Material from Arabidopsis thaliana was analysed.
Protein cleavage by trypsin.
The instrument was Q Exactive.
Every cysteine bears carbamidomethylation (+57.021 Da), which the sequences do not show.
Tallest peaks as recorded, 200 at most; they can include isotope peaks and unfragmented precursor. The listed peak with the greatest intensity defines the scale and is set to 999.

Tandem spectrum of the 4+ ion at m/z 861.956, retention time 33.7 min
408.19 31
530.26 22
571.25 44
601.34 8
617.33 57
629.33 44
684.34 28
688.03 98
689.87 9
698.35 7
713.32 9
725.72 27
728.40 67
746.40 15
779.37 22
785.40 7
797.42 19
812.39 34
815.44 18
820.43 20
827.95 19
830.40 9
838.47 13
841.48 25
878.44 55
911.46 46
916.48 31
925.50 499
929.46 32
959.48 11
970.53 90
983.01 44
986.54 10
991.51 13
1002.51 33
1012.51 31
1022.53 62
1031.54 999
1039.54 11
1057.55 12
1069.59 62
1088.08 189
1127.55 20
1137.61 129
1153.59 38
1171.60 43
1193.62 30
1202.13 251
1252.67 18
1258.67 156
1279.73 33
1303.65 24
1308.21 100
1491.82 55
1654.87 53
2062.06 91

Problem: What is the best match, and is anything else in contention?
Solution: GGSPGDLFVVIEVIPDPILKRDDTNILYTCK
How sure: 0.99

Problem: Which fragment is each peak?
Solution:
- 1031.54: y17++
- 925.50: y15++
- 1202.13: y20++
- 1088.08: y18++
- 1258.67: y21++
- 1137.61: y19++
- 1308.21: y22++
- 688.03: y17+++
- 2062.06: y17
- 1022.53: y17-H2O++
- 617.33: y15+++
- 911.46: y7
- 571.25: y4
- 629.33: internal PGDLFV
- 983.01: y16++
- 1171.60: b12
- 1153.59: b12-H2O
- 812.39: b9-H2O
- 929.46: b10
- 408.19: y3
- 916.48: y15-H2O++
- 1012.51: y8
- 1193.62: y20-NH3++
- 684.34: y5
- 725.72: y18+++
- 530.26: internal PGDLF
- 1127.55: y9
- 820.43: y13++
- 797.42: y6
- 1252.67: b13-H2O
- 830.40: b9
- 713.32: b8-H2O

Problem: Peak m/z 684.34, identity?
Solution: m/z 684.34 = y5; the last 5 residues (LYTCK), charge 1+.

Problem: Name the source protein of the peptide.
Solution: Chaperone protein dnaJ A6, chloroplastic (DJA6, Q9SJZ7), residues 321 to 351; the same sequence is also encoded elsewhere (other genes: 1).

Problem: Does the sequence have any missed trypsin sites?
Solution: Missed cleavage count: 2; located after K20 and R21.